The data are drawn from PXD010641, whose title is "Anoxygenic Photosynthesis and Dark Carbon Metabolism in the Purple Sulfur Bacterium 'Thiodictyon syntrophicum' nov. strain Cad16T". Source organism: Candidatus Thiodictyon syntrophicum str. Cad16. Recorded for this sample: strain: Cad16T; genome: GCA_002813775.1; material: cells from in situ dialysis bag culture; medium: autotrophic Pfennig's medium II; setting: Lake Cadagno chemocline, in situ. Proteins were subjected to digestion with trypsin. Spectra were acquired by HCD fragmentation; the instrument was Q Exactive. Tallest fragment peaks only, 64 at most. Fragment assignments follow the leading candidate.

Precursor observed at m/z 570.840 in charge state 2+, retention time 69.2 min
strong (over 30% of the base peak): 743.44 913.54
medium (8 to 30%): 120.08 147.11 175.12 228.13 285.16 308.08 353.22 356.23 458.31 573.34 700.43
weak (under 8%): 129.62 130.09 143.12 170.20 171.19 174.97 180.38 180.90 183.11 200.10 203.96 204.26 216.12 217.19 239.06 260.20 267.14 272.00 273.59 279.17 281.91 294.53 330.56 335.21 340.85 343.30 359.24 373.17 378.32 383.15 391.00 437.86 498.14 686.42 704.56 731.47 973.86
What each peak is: 175.12 y1; 359.24 y3; 458.31 y4; 573.34 y5; 686.42 y6; 743.44 y7; 913.54 y9; 228.13 b2; 285.16 b3; 267.14 b3-H2O
Best match: LNGIGIDVLAR 0.99
Modifications: none
Formula: C50H89N15O15
Explained intensity: 47%
Bonds covered: 8 of 10
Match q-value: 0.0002
Protein match: DUF7744 domain-containing protein (THSYN_02585, A0A2K8U337)
Taxon: Candidatus Thiodictyon
Observed mass: 1139.665 Da